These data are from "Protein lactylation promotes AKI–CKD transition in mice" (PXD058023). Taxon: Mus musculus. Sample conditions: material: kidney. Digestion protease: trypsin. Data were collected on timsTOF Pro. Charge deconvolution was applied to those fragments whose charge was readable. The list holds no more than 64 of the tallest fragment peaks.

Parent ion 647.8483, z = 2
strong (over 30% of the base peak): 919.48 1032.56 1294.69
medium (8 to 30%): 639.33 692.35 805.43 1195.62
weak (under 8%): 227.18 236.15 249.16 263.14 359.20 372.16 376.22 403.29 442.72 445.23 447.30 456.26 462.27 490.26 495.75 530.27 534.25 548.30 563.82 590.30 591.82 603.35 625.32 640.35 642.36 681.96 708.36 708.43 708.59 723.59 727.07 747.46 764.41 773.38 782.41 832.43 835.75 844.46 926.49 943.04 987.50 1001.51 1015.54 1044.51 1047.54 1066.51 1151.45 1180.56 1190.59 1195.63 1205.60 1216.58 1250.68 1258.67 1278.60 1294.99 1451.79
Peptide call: VYINLDK(lac)ETK (strong, 90%)
PTMs: lactylation on K7 | Chemical formula: C58H95N13O20 | Calculated mass: 1293.6816 Da | Error: +0.3 ppm | Intensity explained: 72% | Bond coverage: 6 of 9 | Protein match: NADH dehydrogenase [ubiquinone] iron-sulfur protein 6, mitochondrial (Ndufs6, P52503) | Position in protein: 91-100 | Neutral mass: 1293.682 Da | Order not fixed by the main ion series: D6-E8, T9-K10
Ion assignments:
  692.35 y5
  805.43 y6
  919.48 y7
  1032.56 y8
  1195.62 y9
  263.14 b2
  376.22 b3
  490.26 b4
  603.35 b5
  1047.54 b8
  1015.54 y8-NH3
  462.27 a4
  639.33 precursor-NH3 2+
  1294.69 precursor